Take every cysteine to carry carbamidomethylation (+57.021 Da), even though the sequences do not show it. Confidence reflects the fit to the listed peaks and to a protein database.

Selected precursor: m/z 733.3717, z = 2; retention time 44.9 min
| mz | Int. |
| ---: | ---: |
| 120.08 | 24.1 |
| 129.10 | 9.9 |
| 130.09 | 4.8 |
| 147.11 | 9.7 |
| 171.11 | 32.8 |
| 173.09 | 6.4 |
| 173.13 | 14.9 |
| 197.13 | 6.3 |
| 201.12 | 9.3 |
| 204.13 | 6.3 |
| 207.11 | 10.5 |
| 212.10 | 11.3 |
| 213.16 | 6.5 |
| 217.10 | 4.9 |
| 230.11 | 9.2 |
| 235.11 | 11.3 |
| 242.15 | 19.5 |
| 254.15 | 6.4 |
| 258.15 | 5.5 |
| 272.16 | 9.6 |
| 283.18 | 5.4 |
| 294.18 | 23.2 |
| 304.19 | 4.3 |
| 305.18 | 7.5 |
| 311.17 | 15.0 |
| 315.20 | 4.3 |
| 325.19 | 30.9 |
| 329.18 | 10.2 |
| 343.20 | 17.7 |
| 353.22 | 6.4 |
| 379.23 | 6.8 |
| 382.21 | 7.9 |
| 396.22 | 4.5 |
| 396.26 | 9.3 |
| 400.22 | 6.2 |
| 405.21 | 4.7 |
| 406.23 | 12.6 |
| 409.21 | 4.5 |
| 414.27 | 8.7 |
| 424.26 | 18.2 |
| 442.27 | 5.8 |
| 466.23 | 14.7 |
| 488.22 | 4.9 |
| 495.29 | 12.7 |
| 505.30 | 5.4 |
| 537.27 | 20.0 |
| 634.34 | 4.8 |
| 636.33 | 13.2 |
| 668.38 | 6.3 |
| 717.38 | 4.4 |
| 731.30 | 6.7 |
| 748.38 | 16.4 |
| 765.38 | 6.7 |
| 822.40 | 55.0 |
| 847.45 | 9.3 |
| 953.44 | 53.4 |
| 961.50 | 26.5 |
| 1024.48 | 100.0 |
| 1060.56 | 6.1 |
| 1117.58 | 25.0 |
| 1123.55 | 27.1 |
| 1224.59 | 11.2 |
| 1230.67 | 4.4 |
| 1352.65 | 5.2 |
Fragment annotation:
mz,ion
120.08,immonium F
129.10,y1-H2O
130.09,y1-NH3
147.11,y1
171.11,b2
173.09,int AT
173.13,int TV-CO
201.12,int TV
212.10,int GAT-H2O
230.11,int GAT
242.15,b3
254.15,int ATV-H2O
272.16,int ATV
294.18,y2
315.20,a4
325.19,b4-H2O
329.18,int GATV
343.20,b4
409.21,y3
414.27,a5
424.26,b5-H2O
442.27,b5
466.23,y4
495.29,b6-H2O
537.27,y5
636.33,y6
765.38,y7
822.40,y8
953.44,y9
1024.48,y10
1123.55,y11
1224.59,y12
1352.65,y14
Proposed peptides:
1) LGATVAMGEVAGDFK | secure, 99%
Bonds covered: 14 of 14
Measured neutral mass: 1464.729 Da
Stretches of unproven order: none
Probable second peptide in the scan: FSLGVNVNEVTTGK (2+), giving y2 204.13, b2 235.11, y3 305.18, b4 405.21, y4 406.23, y5 505.30, y6 634.34, y7 748.38, y8 847.45, y9 961.50, y10 1060.56, y11 1117.58, y12 1230.67

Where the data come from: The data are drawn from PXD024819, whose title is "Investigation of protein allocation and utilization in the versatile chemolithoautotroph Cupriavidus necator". The material is from Cupriavidus necator H16. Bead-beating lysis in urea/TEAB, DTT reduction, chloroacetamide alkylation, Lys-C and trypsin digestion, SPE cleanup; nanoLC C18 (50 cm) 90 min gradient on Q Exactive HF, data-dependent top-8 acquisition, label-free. Enzymatic digestion was performed using trypsin. Acquisition details: instrument Q Exactive HF, fragmentation HCD.